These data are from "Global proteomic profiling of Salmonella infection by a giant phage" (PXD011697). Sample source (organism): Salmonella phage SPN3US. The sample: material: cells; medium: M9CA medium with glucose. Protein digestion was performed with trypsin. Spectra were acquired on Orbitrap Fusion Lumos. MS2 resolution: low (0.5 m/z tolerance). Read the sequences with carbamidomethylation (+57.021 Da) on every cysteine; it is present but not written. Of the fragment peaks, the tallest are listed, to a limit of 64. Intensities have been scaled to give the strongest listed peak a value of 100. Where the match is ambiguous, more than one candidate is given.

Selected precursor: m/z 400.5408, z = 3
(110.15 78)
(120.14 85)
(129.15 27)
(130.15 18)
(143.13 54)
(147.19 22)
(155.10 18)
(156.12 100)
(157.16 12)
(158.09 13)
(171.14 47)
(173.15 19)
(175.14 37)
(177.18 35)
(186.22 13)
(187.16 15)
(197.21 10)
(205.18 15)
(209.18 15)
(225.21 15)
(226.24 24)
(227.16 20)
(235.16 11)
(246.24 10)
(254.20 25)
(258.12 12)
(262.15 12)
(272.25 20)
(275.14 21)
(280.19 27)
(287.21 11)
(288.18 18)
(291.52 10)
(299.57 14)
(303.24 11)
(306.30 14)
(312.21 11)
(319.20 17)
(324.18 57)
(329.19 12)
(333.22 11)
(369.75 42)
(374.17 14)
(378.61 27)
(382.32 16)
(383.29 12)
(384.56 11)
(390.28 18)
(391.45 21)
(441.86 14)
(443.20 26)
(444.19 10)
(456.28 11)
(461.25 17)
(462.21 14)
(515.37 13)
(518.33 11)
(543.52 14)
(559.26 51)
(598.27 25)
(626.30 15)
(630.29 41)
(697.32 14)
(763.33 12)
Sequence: LGFNAVHHPAH (prob. 0.99)
Formula: C55H78N18O13
Calculated monoisotopic mass: 1198.5996 Da
Error: +0.8 ppm
Share of listed intensity explained: 38%
Backbone bonds with an ion: 8 of 10
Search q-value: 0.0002
Measured neutral mass: 1198.601 Da
Stretches of unproven order: L1-G2, N4-A5
Assigned peaks:
Imm-H	110.15
Imm-F	120.14
a2	143.13
y1	156.12
b2	171.14
y2	227.16
y3	324.18
y8++	441.86
y4-H2O	443.20
y4-H2O isotope	444.19
y4	461.25
y9++	515.37
y5	598.27
y6	697.32